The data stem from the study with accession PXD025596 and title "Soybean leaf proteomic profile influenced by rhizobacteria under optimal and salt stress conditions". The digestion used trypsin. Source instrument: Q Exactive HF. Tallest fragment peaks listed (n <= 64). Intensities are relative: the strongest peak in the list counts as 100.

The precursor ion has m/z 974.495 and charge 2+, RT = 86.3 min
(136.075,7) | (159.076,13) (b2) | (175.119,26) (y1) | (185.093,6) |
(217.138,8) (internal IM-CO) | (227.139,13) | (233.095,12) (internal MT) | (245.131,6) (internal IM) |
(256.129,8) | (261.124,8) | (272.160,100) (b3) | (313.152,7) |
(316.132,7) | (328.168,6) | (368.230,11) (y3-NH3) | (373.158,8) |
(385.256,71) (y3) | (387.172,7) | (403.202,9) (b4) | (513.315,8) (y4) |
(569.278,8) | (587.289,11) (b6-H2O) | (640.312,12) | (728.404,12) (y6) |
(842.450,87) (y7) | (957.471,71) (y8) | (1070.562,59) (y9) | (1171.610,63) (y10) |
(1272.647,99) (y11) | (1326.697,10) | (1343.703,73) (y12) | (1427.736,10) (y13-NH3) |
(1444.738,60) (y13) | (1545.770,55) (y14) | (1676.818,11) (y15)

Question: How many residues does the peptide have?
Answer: Length: 18 residues.

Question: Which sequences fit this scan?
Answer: {"SAIMTTATTLDNTNQPIR": "99%"}

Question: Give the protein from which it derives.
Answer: Subtilisin-like protease (LOC100796255, A0A0R0GJF4), residues 600 to 617; number of other genes with the same peptide: 1.

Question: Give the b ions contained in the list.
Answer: b2, b3 and b4.